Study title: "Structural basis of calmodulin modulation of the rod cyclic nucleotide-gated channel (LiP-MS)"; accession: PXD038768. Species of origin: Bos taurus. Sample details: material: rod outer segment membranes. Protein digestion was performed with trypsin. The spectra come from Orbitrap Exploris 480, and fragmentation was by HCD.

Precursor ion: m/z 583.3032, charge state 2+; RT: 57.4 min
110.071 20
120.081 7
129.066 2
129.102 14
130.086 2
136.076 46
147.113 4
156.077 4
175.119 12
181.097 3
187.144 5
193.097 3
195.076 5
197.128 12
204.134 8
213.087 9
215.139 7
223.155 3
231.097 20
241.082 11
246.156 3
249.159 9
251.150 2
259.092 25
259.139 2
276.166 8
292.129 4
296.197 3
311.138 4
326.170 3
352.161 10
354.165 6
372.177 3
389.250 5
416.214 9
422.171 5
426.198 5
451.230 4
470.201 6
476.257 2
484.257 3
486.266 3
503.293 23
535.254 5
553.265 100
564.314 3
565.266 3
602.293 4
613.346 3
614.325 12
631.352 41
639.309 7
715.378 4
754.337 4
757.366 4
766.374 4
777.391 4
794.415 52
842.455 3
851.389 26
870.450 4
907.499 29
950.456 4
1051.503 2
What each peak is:
147.113	y(1)
204.134	y(2)
416.214	y(4)
602.293	y(5)
715.378	y(6)
476.257	y(8)^2
352.161	b(3)
451.230	b(4)
564.314	b(5)
129.102	y(1)-H2O
130.086	y(1)-NH3
110.071	immonium H
Sequence: VDHVIWPDGK
Confidence in the match: 90%
Chemical formula: C54H80N14O15
Calculated monoisotopic mass: 1164.5928 Da
Error: -0.8 ppm
Precursor neutral mass: 1164.592 Da
Termini: one end was not made by the enzyme